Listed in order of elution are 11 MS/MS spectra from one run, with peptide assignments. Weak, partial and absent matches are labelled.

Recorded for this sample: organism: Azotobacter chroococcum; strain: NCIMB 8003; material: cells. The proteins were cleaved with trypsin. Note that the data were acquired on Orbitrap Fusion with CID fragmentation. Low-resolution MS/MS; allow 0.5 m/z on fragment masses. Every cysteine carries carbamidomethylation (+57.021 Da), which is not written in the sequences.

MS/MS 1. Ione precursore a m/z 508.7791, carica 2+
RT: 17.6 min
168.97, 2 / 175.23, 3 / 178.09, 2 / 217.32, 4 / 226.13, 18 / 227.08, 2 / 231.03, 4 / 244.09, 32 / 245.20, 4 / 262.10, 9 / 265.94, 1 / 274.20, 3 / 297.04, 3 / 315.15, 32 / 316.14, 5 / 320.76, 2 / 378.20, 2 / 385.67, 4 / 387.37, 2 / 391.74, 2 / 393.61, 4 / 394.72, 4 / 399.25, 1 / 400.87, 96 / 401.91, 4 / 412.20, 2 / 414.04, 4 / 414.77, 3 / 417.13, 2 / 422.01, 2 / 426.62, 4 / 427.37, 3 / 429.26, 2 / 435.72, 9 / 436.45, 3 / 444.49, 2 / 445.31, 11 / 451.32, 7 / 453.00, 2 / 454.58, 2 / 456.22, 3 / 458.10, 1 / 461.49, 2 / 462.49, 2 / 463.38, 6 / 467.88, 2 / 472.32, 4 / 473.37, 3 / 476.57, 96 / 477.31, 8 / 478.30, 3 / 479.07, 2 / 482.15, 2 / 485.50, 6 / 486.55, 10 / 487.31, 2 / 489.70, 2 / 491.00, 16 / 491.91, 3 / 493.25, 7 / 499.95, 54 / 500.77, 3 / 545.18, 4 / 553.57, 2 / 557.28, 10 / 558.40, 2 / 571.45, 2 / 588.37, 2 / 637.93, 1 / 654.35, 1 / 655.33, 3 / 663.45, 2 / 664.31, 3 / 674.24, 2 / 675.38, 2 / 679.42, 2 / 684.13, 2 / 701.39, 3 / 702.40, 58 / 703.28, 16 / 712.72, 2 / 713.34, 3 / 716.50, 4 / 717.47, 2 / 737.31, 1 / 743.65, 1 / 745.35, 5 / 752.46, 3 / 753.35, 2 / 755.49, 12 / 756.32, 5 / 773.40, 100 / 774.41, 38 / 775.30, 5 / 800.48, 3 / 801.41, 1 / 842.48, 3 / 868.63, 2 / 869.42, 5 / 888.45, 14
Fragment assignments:
226.13 y2-H2O
244.09 y2
315.15 y3
400.87 y7 2+
435.72 b8 2+
472.32 b4
499.95 p-H2O 2+
701.39 y6
702.40 b6
703.28 b6 isotope
755.49 b7-H2O
773.40 b7
774.41 b7 isotope
800.48 y7
801.41 y7 isotope
842.48 a8
Assignment: SEVRTEAPK
Conf.: 0.98
Formula: C42H73N13O16; Neutral mass: 1015.544 Da

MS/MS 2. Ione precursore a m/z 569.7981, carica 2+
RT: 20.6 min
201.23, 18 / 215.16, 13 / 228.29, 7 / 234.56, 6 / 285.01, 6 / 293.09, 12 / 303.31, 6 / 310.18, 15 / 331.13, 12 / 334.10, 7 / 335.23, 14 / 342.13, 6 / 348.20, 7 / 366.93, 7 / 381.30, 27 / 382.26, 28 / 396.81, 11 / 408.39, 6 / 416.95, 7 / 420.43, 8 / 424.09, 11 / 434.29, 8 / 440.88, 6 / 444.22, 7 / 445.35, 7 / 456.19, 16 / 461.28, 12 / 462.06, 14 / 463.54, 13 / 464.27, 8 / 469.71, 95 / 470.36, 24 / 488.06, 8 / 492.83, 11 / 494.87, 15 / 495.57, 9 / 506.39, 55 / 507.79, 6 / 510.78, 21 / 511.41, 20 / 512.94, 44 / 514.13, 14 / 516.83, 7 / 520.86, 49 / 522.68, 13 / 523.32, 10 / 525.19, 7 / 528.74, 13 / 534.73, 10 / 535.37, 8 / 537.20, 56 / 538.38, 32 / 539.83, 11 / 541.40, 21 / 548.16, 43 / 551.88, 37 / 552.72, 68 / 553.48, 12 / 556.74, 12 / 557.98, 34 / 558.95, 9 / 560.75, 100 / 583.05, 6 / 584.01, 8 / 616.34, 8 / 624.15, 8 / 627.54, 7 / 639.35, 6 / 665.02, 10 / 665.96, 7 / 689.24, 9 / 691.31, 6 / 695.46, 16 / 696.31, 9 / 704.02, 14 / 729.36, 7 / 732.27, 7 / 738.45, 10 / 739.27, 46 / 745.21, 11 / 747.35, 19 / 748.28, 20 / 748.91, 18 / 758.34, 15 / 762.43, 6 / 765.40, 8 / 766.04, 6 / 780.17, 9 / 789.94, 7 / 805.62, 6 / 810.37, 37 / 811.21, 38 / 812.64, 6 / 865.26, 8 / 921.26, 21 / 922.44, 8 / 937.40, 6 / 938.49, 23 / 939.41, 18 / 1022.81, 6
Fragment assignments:
201.23 b2
348.20 y6 2+
381.30 y3
444.22 b4
469.71 y8 2+
560.75 p-H2O 2+
695.46 y6
696.31 y6 isotope
758.34 b7
810.37 y7
938.49 y8
Assignment: VTKDQADFSK
Conf.: 0.30
Neutral mass: 1137.582 Da

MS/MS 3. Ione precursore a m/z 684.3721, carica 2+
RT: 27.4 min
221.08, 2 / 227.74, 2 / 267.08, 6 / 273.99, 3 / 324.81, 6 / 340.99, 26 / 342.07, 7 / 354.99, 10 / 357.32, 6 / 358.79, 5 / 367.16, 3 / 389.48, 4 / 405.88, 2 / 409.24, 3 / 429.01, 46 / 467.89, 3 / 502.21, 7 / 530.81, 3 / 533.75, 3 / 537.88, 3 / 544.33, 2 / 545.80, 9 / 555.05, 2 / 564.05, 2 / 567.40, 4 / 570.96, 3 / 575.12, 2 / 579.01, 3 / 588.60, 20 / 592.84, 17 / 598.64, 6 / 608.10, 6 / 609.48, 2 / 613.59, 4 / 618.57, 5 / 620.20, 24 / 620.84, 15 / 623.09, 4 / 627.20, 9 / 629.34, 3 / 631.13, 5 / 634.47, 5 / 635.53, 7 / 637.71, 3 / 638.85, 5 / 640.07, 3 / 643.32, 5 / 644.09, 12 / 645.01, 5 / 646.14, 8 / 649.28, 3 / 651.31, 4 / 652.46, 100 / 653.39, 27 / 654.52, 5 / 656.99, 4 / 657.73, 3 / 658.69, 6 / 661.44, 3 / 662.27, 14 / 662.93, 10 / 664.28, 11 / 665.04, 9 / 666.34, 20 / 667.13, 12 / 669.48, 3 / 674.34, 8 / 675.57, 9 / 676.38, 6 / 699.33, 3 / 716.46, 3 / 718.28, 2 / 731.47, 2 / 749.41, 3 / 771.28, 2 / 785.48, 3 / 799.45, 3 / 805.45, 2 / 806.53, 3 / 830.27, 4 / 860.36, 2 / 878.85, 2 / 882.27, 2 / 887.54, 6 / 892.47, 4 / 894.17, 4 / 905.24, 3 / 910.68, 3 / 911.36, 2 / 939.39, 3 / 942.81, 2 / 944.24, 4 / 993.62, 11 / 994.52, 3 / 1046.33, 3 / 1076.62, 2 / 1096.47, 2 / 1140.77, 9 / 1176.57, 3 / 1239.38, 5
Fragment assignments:
357.32 b3-H2O
502.21 y4
620.20 y11 2+
675.57 p-H2O 2+
805.45 y7
892.47 y8
993.62 y9
994.52 y9 isotope
1140.77 y10
1176.57 b11-NH3
Assignment: KVM[Oxidation]TSSSELITR
Conf.: 0.85
Formula: C56H102N16O21S; Neutral mass: 1366.730 Da

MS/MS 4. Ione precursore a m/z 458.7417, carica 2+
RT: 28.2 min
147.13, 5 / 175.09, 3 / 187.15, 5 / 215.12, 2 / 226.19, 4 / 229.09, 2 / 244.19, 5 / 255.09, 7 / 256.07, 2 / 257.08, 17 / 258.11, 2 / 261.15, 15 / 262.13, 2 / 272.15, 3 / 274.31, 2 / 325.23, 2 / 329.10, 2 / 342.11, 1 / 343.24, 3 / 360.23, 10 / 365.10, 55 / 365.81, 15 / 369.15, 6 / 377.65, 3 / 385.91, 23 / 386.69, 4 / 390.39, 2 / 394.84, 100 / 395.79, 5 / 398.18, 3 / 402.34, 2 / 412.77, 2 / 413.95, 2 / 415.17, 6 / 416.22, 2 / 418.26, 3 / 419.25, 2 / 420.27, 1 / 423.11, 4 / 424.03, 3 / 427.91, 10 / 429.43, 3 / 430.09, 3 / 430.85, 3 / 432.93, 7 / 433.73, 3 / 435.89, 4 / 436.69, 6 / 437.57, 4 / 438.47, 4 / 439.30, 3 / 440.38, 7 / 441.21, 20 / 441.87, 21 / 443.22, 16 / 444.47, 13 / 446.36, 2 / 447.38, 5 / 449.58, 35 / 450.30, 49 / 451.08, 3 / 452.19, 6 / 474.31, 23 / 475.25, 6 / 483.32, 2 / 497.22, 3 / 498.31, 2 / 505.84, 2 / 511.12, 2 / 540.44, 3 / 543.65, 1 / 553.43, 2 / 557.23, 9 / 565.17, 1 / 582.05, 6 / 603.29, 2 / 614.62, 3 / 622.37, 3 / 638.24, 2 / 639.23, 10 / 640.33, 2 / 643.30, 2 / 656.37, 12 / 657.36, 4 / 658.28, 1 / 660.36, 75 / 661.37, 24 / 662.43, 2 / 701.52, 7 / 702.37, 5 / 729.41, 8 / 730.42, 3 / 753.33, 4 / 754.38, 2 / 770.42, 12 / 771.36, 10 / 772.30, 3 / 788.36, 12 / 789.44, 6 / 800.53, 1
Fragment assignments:
147.13 y1
257.08 b3
261.15 y2
343.24 y3-NH3
360.23 y3
394.84 y6 2+
443.22 b4
449.58 p-H2O 2+
474.31 y4
475.25 y4 isotope
557.23 b5
639.23 b6-NH3
640.33 b6-NH3 isotope
643.30 y5-NH3
656.37 b6
657.36 b6 isotope
660.36 y5
661.37 y5 isotope
753.33 b7-NH3
754.38 b7-NH3 isotope
770.42 b7
788.36 y6
789.44 y6 isotope
Assignment: GAQWNVNK
Conf.: 0.98
Formula: C40H61N13O12; Neutral mass: 915.469 Da

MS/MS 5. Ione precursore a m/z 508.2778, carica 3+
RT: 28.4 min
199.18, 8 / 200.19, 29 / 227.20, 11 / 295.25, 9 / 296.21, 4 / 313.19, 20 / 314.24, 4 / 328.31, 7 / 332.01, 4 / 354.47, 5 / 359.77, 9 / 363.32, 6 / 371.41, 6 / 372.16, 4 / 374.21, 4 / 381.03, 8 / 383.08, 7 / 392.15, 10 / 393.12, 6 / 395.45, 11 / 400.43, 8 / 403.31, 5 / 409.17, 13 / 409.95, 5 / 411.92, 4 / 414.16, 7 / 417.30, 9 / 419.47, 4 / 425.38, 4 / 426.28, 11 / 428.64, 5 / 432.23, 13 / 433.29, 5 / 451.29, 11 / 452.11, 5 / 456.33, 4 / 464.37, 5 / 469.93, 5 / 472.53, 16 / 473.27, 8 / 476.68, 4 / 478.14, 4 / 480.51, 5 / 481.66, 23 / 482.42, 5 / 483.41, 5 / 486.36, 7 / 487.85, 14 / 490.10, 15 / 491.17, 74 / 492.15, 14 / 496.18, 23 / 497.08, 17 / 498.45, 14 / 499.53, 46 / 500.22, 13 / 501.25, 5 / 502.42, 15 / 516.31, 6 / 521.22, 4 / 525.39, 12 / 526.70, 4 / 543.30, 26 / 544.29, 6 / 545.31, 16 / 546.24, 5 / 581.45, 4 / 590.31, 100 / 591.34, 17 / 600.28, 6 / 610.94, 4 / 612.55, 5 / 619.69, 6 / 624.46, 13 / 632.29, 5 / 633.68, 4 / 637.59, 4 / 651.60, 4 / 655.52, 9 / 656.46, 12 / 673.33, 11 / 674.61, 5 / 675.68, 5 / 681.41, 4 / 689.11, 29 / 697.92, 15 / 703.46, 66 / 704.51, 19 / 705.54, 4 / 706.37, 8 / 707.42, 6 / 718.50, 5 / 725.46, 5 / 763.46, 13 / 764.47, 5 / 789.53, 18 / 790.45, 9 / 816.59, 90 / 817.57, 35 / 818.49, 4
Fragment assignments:
409.17 y7 2+
432.23 y3
433.29 y3 isotope
491.17 y8 2+
502.42 p-H2O 3+
543.30 b5
544.29 b5 isotope
545.31 y4
624.46 b11 2+
655.52 y11 2+
673.33 y5
689.11 b12 2+
706.37 b6
763.46 b7
764.47 b7 isotope
Assignment: GRLSEYGSQLREK
Conf.: 0.98
Formula: C64H107N21O22; Neutral mass: 1521.812 Da

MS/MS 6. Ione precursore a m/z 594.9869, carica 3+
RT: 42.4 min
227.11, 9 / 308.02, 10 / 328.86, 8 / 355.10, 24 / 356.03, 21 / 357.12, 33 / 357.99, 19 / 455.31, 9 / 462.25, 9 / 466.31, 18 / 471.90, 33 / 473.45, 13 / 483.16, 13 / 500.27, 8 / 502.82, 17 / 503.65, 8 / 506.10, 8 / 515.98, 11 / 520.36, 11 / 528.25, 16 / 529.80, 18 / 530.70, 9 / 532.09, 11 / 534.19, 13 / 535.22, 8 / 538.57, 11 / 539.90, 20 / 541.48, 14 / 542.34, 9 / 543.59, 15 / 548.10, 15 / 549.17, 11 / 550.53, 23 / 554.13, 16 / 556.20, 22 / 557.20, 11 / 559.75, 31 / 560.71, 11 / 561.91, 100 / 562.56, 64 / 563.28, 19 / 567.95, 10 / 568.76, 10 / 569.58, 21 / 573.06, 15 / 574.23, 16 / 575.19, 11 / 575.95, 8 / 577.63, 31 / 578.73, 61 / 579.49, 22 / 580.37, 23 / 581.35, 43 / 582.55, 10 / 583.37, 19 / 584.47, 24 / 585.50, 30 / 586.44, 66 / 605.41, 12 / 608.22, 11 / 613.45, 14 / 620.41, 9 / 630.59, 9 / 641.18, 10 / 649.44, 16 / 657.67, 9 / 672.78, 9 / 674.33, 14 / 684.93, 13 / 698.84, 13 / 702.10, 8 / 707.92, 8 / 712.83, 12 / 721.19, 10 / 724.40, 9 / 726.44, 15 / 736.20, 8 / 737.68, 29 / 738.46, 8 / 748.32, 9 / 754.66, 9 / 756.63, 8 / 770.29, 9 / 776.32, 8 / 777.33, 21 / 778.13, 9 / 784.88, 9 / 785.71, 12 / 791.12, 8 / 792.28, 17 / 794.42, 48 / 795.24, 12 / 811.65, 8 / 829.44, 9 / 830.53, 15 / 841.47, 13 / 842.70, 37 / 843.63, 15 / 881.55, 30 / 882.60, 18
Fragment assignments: -
Assignment: no peptide assigned
Neutral mass: 1781.939 Da

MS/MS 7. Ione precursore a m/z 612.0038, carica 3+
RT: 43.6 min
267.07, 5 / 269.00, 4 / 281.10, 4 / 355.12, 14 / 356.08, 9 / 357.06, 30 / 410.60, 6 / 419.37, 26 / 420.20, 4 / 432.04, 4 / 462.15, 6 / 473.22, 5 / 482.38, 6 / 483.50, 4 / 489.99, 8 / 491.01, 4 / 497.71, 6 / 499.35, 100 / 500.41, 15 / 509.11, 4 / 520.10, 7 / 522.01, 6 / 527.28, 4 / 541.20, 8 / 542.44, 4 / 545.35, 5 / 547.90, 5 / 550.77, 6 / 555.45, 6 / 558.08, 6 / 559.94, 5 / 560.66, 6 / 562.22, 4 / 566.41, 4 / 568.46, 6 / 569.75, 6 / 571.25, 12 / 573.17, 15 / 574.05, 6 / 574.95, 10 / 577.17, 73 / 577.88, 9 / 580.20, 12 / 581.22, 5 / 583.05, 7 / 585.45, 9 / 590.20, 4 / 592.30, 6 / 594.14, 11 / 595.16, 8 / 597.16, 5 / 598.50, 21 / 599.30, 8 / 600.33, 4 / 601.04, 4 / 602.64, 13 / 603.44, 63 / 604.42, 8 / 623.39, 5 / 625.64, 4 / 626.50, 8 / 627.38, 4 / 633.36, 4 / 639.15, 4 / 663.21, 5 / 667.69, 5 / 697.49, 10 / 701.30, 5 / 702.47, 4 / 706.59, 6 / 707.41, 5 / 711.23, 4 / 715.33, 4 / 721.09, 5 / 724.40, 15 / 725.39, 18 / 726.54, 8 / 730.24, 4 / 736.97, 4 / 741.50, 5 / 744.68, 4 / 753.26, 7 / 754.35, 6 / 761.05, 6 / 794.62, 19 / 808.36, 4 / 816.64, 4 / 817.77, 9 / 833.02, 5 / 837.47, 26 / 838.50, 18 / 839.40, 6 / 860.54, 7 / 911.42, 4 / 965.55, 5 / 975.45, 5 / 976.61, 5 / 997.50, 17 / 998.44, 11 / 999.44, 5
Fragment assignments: -
Assignment: no peptide assigned
Neutral mass: 1832.990 Da

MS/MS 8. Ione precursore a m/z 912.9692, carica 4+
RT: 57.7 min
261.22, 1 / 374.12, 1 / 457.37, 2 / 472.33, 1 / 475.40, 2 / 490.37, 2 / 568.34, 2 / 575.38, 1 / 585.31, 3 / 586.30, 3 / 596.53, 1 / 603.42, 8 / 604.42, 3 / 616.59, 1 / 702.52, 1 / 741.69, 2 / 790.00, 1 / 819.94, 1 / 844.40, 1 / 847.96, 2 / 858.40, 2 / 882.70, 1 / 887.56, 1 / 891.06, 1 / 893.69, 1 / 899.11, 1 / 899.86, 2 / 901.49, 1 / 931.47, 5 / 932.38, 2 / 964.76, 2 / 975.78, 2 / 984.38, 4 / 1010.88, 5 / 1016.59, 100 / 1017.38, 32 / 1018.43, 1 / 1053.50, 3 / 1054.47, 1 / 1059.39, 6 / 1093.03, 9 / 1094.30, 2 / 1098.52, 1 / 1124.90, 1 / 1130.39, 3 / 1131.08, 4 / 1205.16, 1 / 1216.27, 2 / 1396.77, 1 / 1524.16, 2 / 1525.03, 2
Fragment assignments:
585.31 b5-H2O
586.30 b5-NH3
603.42 b5
604.42 b5 isotope
931.47 y25 3+
1016.59 y28 3+ or y18 2+
1093.03 y30 3+
1130.39 y31 3+
Assignment: IFITQPGTPSAETCIAYCKPAERNPDDTALALK
Conf.: 0.90
Formula: C159H254N42O52S2; Neutral mass: 3647.848 Da

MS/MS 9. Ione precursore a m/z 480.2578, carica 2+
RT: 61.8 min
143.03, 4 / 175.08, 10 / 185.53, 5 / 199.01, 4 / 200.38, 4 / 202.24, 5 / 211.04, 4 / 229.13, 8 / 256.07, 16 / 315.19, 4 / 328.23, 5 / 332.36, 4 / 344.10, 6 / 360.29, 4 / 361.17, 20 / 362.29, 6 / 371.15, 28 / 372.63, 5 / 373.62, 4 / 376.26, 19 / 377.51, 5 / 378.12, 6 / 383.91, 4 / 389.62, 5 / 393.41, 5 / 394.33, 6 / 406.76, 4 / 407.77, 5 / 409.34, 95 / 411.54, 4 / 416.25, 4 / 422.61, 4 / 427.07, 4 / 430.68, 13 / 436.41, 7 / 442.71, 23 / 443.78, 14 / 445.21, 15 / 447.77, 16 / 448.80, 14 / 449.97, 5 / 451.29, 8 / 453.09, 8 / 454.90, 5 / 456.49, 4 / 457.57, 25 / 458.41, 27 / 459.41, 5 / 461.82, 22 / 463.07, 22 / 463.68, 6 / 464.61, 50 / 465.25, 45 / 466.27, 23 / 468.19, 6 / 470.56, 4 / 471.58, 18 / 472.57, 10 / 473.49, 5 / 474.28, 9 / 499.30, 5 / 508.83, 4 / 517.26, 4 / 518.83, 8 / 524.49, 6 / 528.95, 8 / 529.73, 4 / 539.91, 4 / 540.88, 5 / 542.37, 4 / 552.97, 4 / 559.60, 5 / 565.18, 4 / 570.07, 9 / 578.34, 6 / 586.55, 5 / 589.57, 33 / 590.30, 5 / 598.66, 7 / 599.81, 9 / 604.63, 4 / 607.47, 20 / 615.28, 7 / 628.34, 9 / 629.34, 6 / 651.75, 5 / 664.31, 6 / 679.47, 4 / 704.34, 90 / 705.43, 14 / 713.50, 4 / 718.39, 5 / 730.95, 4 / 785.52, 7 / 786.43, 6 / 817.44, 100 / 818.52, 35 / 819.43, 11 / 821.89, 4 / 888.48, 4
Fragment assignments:
143.03 b2
175.08 y1
256.07 b3
361.17 y2
362.29 y2 isotope
371.15 b4
409.34 y6 2+
445.21 y7 2+
468.19 b5-H2O
474.28 y3
704.34 y5
705.43 y5 isotope
817.44 y6
818.52 y6 isotope
888.48 y7
Assignment: AALDDLWR
Conf.: 0.95
Formula: C43H66N12O13; Neutral mass: 958.501 Da

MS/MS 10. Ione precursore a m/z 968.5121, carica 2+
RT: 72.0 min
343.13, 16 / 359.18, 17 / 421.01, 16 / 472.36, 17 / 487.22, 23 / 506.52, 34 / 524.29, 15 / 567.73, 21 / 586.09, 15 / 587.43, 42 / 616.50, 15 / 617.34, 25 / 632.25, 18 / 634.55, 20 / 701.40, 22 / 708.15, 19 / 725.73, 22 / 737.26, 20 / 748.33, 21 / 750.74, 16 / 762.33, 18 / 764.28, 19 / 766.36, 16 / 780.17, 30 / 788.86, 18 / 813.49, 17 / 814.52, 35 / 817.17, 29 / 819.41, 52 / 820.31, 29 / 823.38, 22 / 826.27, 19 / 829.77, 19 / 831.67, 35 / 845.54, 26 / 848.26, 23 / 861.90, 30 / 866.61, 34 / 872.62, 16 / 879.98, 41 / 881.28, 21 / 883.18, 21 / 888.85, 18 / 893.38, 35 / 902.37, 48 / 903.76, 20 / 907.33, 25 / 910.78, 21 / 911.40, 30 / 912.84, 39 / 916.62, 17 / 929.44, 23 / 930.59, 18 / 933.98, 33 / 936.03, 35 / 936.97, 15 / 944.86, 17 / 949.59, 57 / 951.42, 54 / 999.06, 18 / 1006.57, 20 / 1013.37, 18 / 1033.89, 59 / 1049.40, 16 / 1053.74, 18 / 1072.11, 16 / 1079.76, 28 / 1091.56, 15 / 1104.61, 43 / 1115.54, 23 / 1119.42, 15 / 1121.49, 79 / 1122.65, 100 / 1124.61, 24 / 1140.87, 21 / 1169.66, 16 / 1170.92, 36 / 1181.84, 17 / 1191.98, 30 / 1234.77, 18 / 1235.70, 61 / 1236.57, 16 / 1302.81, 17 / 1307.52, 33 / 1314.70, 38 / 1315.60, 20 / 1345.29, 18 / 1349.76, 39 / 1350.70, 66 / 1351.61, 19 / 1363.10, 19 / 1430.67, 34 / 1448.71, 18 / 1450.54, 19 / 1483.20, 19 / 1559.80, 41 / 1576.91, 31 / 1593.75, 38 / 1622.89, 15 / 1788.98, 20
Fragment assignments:
359.18 b3
487.22 b4
701.40 b6
814.52 b7
911.40 b8-NH3 or y16 2+
951.42 y8
1122.65 y10
1169.66 b11-H2O
1235.70 y11
1236.57 y11 isotope
1350.70 y12
1351.61 y12 isotope
Assignment: NMIQVDLNGTTLQYPTK
Conf.: 0.40
Neutral mass: 1935.010 Da

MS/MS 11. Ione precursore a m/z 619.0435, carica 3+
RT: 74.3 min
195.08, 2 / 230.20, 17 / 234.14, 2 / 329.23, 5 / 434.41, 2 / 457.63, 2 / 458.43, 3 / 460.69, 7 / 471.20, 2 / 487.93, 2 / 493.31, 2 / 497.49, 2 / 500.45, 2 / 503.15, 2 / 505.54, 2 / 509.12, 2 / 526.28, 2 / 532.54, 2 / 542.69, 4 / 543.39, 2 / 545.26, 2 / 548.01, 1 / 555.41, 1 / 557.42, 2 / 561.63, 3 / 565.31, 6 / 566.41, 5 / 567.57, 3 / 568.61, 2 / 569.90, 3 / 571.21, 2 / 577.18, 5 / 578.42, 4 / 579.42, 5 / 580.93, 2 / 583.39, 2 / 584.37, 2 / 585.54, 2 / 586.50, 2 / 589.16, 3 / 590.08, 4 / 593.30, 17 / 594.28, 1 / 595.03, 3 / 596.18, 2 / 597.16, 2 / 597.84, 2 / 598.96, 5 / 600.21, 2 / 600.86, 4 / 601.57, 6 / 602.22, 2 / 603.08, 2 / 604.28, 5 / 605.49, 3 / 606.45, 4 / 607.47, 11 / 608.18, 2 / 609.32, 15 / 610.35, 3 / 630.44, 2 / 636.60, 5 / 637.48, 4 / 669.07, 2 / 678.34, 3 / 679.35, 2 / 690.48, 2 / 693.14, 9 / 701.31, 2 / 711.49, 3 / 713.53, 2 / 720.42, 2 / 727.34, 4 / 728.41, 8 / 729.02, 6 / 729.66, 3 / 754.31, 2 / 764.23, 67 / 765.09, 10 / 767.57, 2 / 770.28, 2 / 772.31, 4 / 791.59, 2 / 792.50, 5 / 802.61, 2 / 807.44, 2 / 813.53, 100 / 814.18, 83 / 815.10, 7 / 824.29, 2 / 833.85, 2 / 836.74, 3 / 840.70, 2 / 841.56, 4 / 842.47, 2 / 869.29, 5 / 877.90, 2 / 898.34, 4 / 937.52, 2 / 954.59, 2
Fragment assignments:
230.20 b2
234.14 y2
329.23 b3
584.37 b6
693.14 y13 2+
728.41 y14 2+
764.23 y15 2+
813.53 y16 2+
Assignment: TQVAALAILGAEKILESK
Conf.: 0.98
Formula: C83H147N21O26; Neutral mass: 1854.109 Da